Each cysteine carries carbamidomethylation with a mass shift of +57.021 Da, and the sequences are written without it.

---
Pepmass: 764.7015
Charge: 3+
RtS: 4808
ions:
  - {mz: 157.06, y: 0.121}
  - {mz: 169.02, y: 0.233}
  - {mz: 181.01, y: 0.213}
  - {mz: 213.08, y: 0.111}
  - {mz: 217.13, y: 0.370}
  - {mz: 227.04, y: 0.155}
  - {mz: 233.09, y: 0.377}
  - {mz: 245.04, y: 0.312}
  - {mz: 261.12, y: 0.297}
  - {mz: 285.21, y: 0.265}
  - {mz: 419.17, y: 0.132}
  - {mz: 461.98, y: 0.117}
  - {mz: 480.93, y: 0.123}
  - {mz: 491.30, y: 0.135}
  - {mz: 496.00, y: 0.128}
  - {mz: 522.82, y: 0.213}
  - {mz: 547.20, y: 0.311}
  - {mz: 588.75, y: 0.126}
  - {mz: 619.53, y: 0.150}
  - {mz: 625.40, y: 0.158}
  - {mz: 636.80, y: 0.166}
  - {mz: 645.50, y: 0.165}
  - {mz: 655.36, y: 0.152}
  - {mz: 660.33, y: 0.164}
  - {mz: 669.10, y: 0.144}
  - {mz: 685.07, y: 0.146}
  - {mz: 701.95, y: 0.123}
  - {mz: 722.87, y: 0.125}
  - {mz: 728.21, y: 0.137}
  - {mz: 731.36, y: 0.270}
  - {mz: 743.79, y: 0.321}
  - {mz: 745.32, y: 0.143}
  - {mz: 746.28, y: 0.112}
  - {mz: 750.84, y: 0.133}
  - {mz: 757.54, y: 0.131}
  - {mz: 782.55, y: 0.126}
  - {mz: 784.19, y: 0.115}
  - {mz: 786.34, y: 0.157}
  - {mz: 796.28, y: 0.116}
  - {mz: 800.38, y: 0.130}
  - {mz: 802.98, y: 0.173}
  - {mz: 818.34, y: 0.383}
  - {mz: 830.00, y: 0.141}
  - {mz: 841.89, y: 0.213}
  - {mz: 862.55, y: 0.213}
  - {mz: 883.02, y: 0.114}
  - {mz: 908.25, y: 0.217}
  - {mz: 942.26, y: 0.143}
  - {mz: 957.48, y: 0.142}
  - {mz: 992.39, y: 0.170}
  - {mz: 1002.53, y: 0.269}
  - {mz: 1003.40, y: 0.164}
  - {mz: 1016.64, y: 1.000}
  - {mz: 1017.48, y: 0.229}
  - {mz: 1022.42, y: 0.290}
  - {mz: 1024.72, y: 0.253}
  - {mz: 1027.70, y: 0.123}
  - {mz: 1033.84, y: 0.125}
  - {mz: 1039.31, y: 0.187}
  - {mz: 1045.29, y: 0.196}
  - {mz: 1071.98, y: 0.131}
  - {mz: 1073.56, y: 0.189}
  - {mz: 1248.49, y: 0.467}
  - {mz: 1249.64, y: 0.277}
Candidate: M[Oxidation]LSEMAIHDPEGFSALVETAK (80%) / MLSEM[Oxidation]AIHDPEGFSALVETAK (15%)
From protein: Large ribosomal subunit protein bL20 (rplT, D6GPX6)
Assigned peaks (first sequence):
y19^2: 1016.64
y12: 1248.49
y8: 818.34
a2: 233.09
y5: 547.20
b2: 261.12
y10: 1022.42
y12 M+1: 1249.64
y7: 731.36
y17^2: 908.25
b9^2: 522.82
b20^2: 1073.56
y6: 660.33
b12-H2O^2: 655.36
y14^2: 750.84
y8-H2O: 800.38

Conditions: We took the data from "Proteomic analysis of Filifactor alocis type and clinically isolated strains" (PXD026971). The origin of the sample is Filifactor alocis. enzyme=trypsin. MS instrument: Orbitrap Fusion | fragmentation: HCD. Fragment m/z values are accurate only to about 0.5.